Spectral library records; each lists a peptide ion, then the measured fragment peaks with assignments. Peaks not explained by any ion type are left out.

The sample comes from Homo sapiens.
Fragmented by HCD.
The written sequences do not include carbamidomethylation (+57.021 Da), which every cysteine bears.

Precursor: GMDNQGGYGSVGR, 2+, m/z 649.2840
[136.076,24] "immonium Y"
[158.092,9] "y1-NH3"
[161.074,21] "a2"
[175.119,34] "y1"
[186.088,4] "internal-QG"
[189.069,9] "b2"
[202.082,10] "internal-DN-CO"
[215.114,8] "y2-NH3"
[230.077,23] "internal-DN"
[232.140,19] "y2"
[243.108,6] "internal-NQ"
[278.116,4] "internal-GGY"
[304.096,6] "b3"
[314.182,5] "y3-NH3"
[331.210,8] "y3"
[407.195,4] "internal-YGSV"
[418.138,6] "b4"
[418.242,12] "y4"
[431.712,3] "y9-H2O^2"
[458.233,3] "y5-NH3"
[475.263,49] "y5"
[529.172,4] "b5-NH3"
[638.326,22] "y6"
[695.347,34] "y7"
[734.361,5] "y8-H2O"
[735.343,6] "y8-NH3"
[752.369,100] "y8"
[862.410,4] "y9-H2O"
[863.400,19] "y9-NH3"
[880.425,18] "y9"
[977.447,5] "y10-NH3"
[994.474,10] "y10"
[1092.468,6] "y11-NH3"
[1109.494,12] "y11"
Est. probability: 99%

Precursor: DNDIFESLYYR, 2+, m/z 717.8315
[120.081,14] "immonium F"
[136.076,5] "immonium Y"
[158.092,2] "y1-NH3"
[175.119,11] "y1"
[201.123,5] "internal-SL"
[202.082,2] "a2"
[212.066,4] "b2-H2O"
[213.050,4] "b2-NH3"
[230.077,24] "b2"
[249.123,2] "internal-FE-CO"
[261.161,2] "internal-IF"
[277.118,4] "internal-FE"
[321.155,2] "y2-NH3"
[327.094,7] "b3-H2O"
[328.077,15] "b3-NH3"
[338.183,8] "y2"
[343.162,3] "internal-NDI"
[345.104,62] "b3"
[364.150,1] "internal-FES"
[430.193,5] "a4"
[441.159,2] "b4-NH3"
[458.187,5] "b4"
[477.231,1] "internal-IFES"
[484.219,2] "y3-NH3"
[501.247,11] "y3"
[614.327,18] "y4"
[701.362,31] "y5"
[708.823,2] "prec-H2O^2"
[812.398,1] "y6-H2O"
[830.404,33] "y6"
[977.472,100] "y7"
[1090.555,14] "y8"
[1205.582,9] "y9"
Est. probability: 99%

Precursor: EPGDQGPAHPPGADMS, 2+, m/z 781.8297
[101.072,12] "immonium Q"
[102.055,4] "a1"
[104.053,25] "immonium M"
[110.072,9] "immonium H"
[145.061,6] "internal-GD-CO"
[155.082,4] "internal-PG"
[173.056,17] "internal-GD"
[199.108,7] "a2"
[209.092,38] "b2-H2O"
[219.080,12] "y2-H2O"
[237.091,14] "y2"
[244.093,18] "internal-DQ"
[247.075,8] "internal-DM"
[270.109,4] "internal-PGD"
[283.141,6] "internal-QGP"
[301.115,13] "internal-GDQ"
[341.145,5] "internal-PGAD"
[381.141,49] "b4-H2O"
[398.168,29] "internal-PGDQ"
[438.199,18] "internal-PPGAD"
[509.200,17] "b5-H2O"
[566.221,27] "b6-H2O"
[569.241,4] "internal-PPGADM"
[577.228,11] "y6"
[656.273,5] "y7-H2O"
[663.278,4] "b7-H2O"
[674.282,100] "y7"
[717.316,8] "y15^2"
[811.340,15] "y8"
[871.367,16] "b9-H2O"
[889.375,8] "b9"
[979.432,32] "y10"
[1036.453,54] "y11"
[1066.450,6] "b11-NH3"
[1147.487,11] "y12-NH3"
[1193.536,7] "b13-H2O"
[1308.561,24] "b14-H2O"
[1336.560,7] "y14"
Est. probability: 99%

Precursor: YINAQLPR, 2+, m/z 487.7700
[136.076,54] "immonium Y"
[158.092,2] "y1-NH3"
[175.119,5] "y1"
[228.135,3] "internal-IN"
[249.160,58] "a2"
[255.144,7] "y2-NH3"
[272.171,10] "y2"
[277.154,8] "b2"
[314.147,4] "internal-NAQ"
[368.230,3] "y3-NH3"
[385.255,6] "y3"
[391.199,4] "b3"
[427.229,2] "internal-INAQ"
[495.301,2] "y4-H2O"
[496.291,2] "y4-NH3"
[513.314,11] "y4"
[584.352,17] "y5"
[681.367,9] "y6-NH3"
[698.394,100] "y6"
[794.446,2] "y7-NH3"
[811.479,8] "y7"
Est. probability: 90%

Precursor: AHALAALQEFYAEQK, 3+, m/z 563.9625
[110.072,3] "immonium H"
[120.082,23] "immonium F"
[129.103,7] "y1-H2O"
[130.087,2] "y1-NH3"
[136.076,18] "immonium Y"
[147.113,9] "y1"
[173.092,2] "internal-AE-CO"
[185.129,2] "internal-AL"
[201.088,3] "internal-AE"
[207.115,2] "internal-YA-CO"
[209.105,9] "b2"
[235.108,3] "internal-YA"
[240.099,2] "internal-QE-H2O"
[242.151,4] "internal-LQ"
[257.163,8] "y2-H2O"
[258.110,9] "internal-QE"
[258.146,12] "y2-NH3"
[275.172,13] "y2"
[277.120,2] "internal-EF"
[280.142,16] "b3"
[283.146,4] "internal-FY-CO"
[311.139,3] "internal-FY"
[322.189,11] "internal-HAL"
[324.697,7] "b7^2"
[327.204,2] "internal-ALAA"
[364.153,2] "internal-YAE"
[371.196,2] "internal-LQE"
[386.203,12] "y3-H2O"
[393.227,8] "b4"
[404.215,8] "y3"
[436.268,3] "a5"
[440.183,2] "internal-EFY"
[458.224,2] "y4-NH3"
[464.263,24] "b5"
[475.253,27] "y4"
[507.308,10] "a6"
[511.222,2] "internal-EFYA"
[512.744,8] "y8-H2O^2"
[535.301,100] "b6"
[620.390,7] "a7"
[621.288,2] "y5-NH3"
[638.317,37] "y5"
[648.384,31] "b7"
[759.420,35] "b8-NH3"
[776.444,10] "b8"
[785.383,34] "y6"
[896.418,9] "y7-H2O"
[905.487,12] "b9"
[914.428,33] "y7"
[1025.457,11] "y8-NH3"
[1042.483,2] "y8"
Est. probability: 99%